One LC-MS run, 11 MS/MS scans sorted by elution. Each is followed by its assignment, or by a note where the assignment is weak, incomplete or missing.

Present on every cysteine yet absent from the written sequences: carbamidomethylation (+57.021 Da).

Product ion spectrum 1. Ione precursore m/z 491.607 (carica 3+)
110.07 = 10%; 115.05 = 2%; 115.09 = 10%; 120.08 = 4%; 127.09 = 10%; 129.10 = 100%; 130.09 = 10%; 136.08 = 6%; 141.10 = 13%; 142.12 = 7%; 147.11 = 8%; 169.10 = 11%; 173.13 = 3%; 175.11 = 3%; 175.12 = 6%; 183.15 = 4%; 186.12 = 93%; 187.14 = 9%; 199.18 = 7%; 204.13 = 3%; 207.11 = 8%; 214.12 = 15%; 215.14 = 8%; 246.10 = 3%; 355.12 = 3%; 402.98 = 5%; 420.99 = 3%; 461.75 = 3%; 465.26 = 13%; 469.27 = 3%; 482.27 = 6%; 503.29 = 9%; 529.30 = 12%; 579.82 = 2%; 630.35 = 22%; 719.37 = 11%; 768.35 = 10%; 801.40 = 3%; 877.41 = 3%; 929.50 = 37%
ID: NVTTKPISEAERK
Conf.: 0.99
Other possibilities: none
Chemical formula: C62H109N19O22
Peak identities: 147.11 y1, 503.29 y4, 719.37 y6, 929.50 y8, 465.26 y8^2, 529.30 y9^2, 630.35 y11^2, 214.12 b2, 129.10 y1-H2O, 130.09 y1-NH3, 186.12 a2

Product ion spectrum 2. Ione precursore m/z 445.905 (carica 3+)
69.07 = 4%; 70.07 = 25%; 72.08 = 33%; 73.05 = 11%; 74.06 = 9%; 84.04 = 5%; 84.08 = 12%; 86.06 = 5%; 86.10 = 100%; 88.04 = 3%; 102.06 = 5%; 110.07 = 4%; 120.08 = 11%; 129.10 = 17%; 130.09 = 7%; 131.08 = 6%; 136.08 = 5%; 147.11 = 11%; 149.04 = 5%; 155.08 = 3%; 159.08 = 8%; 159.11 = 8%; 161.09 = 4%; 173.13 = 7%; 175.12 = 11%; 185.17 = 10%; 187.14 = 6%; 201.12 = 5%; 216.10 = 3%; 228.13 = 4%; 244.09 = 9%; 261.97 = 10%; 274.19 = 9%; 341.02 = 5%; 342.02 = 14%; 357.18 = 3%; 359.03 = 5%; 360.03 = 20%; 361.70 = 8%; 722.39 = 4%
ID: GTINEVPVHDVR
Conf.: 0.65
Other possibilities: none
Peak identities: 175.12 y1, 274.19 y2, 722.39 y6, 361.70 y6^2, 159.08 b2, 131.08 a2, 216.10 internal NE-CO, 228.13 internal IN, 244.09 internal NE, 357.18 internal INE, 70.07 imm(P), 72.08 imm(V), 74.06 imm(T), 84.04 imm(E-H2O), 86.10 imm(L/I), 88.04 imm(D), 102.06 imm(E), 110.07 imm(H)

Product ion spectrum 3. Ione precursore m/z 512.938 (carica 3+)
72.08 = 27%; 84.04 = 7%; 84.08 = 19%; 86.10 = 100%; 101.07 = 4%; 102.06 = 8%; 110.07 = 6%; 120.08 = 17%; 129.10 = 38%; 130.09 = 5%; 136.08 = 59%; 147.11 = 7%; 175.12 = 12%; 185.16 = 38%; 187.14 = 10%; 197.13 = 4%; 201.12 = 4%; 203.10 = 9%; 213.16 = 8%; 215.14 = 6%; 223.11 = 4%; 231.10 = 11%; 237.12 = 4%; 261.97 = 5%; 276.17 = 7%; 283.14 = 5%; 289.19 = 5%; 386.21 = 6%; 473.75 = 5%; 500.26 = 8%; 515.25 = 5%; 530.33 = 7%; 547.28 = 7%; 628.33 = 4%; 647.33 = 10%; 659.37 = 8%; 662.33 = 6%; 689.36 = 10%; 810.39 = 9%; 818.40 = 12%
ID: KAEADLSYELQAAK
Conf.: 0.90
Other possibilities: none
Chemical formula: C67H109N17O24
Peak identities: 147.11 y1, 289.19 y3, 530.33 y5, 659.37 y6, 515.25 b5, 628.33 b6, 129.10 y1-H2O, 130.09 y1-NH3, 201.12 y2-NH3, 84.04 imm(E-H2O), 84.08 imm(K-NH3), 86.10 imm(L/I), 101.07 imm(Q), 102.06 imm(E), 136.08 imm(Y)
Apparently also in the isolation window: LTYFNGPGR/2 at m/z 512.76, with 175.12 y1, 215.14 b2, 386.21 y4, 500.26 y5, 647.33 y6, 810.39 y7

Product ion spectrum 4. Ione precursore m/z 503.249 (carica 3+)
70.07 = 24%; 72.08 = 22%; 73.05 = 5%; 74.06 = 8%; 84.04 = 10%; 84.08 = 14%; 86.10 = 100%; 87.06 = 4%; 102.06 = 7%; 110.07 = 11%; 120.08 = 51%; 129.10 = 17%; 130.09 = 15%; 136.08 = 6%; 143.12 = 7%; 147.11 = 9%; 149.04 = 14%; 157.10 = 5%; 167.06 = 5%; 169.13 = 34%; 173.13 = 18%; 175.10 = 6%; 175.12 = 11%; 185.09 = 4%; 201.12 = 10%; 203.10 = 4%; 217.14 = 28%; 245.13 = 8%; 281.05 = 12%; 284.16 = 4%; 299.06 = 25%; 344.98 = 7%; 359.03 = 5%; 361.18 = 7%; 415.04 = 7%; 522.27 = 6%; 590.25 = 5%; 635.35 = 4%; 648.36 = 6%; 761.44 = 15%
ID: TTPSVIAFTNDGER
Conf.: 0.90
Other possibilities: none
Chemical formula: C64H102N18O24
Peak identities: 175.12 y1, 361.18 y3, 590.25 y5, 203.10 b2, 185.09 b2-H2O, 74.06 a1, 175.10 a2, 284.16 internal PSV, 70.07 imm(P), 72.08 imm(V), 84.04 imm(E-H2O), 86.10 imm(L/I), 87.06 imm(N), 102.06 imm(E), 120.08 imm(F)

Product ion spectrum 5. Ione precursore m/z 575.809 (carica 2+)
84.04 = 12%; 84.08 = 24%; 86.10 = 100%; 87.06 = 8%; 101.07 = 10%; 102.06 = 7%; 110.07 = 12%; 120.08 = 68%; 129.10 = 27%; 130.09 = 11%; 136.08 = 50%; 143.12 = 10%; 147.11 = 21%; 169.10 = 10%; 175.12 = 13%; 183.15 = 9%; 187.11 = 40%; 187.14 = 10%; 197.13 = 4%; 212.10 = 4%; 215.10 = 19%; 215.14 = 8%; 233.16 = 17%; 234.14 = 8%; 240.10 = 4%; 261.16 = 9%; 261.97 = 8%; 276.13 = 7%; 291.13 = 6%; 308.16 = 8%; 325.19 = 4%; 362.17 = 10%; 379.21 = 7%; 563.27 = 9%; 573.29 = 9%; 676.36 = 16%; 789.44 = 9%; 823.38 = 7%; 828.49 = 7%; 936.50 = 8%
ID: DVFILNSQSK
Conf.: 0.99
Other possibilities: none
Chemical formula: C51H83N13O17
Peak identities: 147.11 y1, 234.14 y2, 563.27 y5, 676.36 y6, 789.44 y7, 936.50 y8, 215.10 b2, 362.17 b3, 129.10 y1-H2O, 130.09 y1-NH3, 187.11 a2, 233.16 internal FI-CO, 261.16 internal FI, 84.04 imm(Q-NH3), 84.08 imm(K-NH3), 86.10 imm(L/I), 87.06 imm(N), 101.07 imm(Q), 120.08 imm(F)
Apparently also in the isolation window: NPIFQETASYGHFGR/3 at m/z 575.28, with 175.12 y1, 212.10 b2, 325.19 b3, 379.21 y3, 573.29 y5, 823.38 y7

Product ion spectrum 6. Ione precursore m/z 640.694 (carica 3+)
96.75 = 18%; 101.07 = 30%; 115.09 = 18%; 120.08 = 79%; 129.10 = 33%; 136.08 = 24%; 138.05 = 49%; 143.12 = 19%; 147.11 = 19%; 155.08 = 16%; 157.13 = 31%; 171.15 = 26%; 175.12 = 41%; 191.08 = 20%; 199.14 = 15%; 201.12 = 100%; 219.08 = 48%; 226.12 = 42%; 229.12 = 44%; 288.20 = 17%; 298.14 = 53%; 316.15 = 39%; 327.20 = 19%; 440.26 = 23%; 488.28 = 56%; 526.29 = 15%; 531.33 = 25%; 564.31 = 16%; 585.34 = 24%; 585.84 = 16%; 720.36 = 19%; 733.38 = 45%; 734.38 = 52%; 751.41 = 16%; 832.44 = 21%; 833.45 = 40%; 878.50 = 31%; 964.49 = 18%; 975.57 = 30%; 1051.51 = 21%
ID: VVQAQPQPPPPVELPPAR
Conf.: 0.90
Other possibilities: none
Chemical formula: C88H142N24O24
Peak identities: 175.12 y1, 440.26 y4, 878.50 y8, 975.57 y9, 488.28 y9^2, 585.34 y11^2, 199.14 b2, 327.20 b3, 526.29 b5, 751.41 b7, 734.38 b7-NH3, 171.15 a2, 101.07 imm(Q)

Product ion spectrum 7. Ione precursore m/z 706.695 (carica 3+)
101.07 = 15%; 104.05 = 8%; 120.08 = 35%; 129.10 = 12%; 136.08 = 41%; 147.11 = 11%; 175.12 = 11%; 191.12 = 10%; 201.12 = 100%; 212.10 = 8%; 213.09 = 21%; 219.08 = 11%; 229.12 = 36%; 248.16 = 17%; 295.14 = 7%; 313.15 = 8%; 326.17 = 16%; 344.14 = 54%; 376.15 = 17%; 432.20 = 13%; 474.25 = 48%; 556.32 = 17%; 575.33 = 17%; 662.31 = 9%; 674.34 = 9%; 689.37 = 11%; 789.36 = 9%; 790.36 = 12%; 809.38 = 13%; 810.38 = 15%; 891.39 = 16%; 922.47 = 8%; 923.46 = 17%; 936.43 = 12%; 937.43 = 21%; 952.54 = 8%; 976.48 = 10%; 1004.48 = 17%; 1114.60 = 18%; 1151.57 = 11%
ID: INDRDNYIPNTINPVFGR
Conf.: 0.90
Other possibilities: none
Chemical formula: C93H144N28O29
Peak identities: 175.12 y1, 575.33 y5, 689.37 y6, 1114.60 y10, 891.39 b7, 1004.48 b8, 976.48 a8, 295.14 internal PNT-H2O, 313.15 internal PNT, 120.08 imm(F), 136.08 imm(Y)

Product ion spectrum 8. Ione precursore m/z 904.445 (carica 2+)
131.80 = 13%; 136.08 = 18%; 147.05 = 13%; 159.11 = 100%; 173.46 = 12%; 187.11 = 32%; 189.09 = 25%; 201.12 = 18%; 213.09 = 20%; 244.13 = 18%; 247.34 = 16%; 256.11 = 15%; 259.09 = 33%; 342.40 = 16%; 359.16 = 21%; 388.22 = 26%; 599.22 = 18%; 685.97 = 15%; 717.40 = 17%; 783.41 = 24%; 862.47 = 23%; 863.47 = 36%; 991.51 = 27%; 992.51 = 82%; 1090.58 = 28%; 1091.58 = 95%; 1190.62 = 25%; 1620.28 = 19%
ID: VSGDTSGFEHVFVGELK
Conf.: 0.60
Other possibilities: none
Peak identities: 187.11 b2, 244.13 b3, 359.16 b4, 159.11 a2
Apparently also in the isolation window: SVGDEEVVEFDVLSGPK/2 at m/z 903.44, with 388.22 y4, 862.47 y8, 991.51 y9, 1090.58 y10

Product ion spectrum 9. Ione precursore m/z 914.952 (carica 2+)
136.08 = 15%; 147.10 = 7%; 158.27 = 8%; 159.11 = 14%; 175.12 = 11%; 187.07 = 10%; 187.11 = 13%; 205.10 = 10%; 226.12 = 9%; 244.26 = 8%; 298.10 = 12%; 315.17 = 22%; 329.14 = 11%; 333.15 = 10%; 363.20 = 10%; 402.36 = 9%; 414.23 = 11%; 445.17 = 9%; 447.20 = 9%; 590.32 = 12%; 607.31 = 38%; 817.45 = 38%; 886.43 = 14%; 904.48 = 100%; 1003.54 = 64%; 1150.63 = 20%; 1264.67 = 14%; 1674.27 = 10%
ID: MTFGQNFVSGGLAGVTSR
Conf.: 0.90
Other possibilities: none
Chemical formula: C79H125N23O25S
Peak identities: 175.12 y1, 363.20 y3, 590.32 y6, 817.45 y9, 904.48 y10, 1003.54 y11, 1150.63 y12, 1264.67 y13, 205.10 a2, 159.11 internal VS-CO, 187.11 internal VS, 315.17 internal SGGL, 333.15 internal FGQ, 447.20 internal FGQN

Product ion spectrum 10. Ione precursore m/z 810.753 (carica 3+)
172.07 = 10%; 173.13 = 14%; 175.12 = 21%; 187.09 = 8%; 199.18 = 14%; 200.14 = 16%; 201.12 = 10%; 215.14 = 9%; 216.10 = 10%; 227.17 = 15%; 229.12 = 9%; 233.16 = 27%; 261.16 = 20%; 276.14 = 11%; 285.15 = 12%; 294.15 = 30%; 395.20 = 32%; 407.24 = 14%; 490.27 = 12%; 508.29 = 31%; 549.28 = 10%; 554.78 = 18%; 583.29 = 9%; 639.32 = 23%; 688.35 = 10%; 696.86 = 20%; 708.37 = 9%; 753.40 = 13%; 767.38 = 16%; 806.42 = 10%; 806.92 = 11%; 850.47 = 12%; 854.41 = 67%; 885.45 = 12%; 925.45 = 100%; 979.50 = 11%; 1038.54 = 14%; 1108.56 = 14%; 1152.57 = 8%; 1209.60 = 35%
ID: GVHLTKDVEEIGNLASQMLGYR
Conf.: 0.99
Other possibilities: none
Chemical formula: C105H172N30O34S
Peak identities: 175.12 y1, 395.20 y3, 639.32 y5, 767.38 y6, 854.41 y7, 925.45 y8, 1038.54 y9, 1152.57 y10, 1209.60 y11, 294.15 b3, 407.24 b4, 508.29 b5, 850.47 b8, 979.50 b9, 490.27 b9^2, 1108.56 b10, 554.78 b10^2, 696.86 b13^2, 753.40 b14^2, 276.14 b3-H2O, 688.35 b13-NH3^2, 172.07 internal GN, 201.12 internal VE-CO, 215.14 internal LT, 216.10 internal SQ, 229.12 internal VE, 285.15 internal IGN

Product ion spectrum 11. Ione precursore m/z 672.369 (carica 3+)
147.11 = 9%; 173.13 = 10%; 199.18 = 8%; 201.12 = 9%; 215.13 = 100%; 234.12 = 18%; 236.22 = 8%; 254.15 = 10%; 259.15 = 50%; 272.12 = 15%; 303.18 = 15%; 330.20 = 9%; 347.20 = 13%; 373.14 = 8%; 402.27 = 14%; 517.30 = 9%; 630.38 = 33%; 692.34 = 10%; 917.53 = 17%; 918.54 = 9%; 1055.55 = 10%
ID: IGAAEETLEALSSILDGVVK
Conf.: 0.90
Other possibilities: none
Chemical formula: C88H151N21O32
Peak identities: 147.11 y1, 173.13 y3^2, 402.27 y4, 517.30 y5, 259.15 y5^2, 630.38 y6, 917.53 y9, 272.12 internal AAE

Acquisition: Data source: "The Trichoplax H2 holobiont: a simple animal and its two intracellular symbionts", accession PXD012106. The sample was prepared from Trichoplax sp. H2. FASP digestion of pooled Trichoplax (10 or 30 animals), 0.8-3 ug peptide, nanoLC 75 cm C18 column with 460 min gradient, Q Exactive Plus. Conditions of this sample: material: whole animals. Proteins were proteolysed with trypsin. For these spectra the fragmentation method was HCD.